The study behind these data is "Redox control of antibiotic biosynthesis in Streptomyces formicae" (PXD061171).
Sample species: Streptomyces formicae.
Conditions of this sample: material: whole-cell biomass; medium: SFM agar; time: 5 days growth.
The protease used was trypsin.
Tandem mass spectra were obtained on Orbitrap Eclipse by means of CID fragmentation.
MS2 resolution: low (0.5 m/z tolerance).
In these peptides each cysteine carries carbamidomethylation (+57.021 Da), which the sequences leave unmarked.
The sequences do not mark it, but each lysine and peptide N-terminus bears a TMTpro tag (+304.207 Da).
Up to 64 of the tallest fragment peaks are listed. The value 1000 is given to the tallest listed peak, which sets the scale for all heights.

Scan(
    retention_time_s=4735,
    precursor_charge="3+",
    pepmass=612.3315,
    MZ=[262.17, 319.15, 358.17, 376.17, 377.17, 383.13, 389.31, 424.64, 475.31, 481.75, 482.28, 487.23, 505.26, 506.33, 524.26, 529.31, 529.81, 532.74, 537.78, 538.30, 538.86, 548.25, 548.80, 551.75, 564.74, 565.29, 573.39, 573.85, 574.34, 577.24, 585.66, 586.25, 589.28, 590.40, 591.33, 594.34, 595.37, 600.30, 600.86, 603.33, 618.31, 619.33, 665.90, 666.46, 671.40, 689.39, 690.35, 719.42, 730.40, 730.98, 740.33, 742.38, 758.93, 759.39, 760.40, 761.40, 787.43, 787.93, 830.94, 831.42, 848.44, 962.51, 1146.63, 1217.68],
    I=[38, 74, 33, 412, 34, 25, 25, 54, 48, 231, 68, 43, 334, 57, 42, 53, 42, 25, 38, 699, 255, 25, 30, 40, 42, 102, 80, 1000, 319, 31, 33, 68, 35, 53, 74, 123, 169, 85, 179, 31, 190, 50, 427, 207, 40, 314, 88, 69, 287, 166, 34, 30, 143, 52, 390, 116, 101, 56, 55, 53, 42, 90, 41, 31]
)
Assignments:
262.17 y2 +SR
319.15 y3 +G
376.17 y4 +G
505.26 y5 +E
618.31 y6 +L
689.39 y7 +A
760.40 y8 +A
590.40 b3 +TAL
719.42 b4 +E
848.44 b5 +E
962.51 b6 +N
481.75 b6++
538.30 b7++ +L
1146.63 b8 +A
573.85 b8++
1217.68 b9 +A
665.90 b10++ +L
730.40 b11++ +E
758.93 b12++ +G
787.43 b13++ +G
830.94 b14++ +S
358.17 y4-H2O
487.23 y5-H2O
742.38 y8-H2O
529.31 b7-H2O++
565.29 b8-H2O++ or b8-NH3++
600.30 y6-H2O or b9-H2O++
377.17 y4 13C
506.33 y5 13C
619.33 y6 13C
690.35 y7 13C
761.40 y8 13C
Top hit: TALEENLAALEGGSR [confident]
Elemental formula: C71[13C]7H132N20[15N]2O28; Bond coverage: 12 of 14; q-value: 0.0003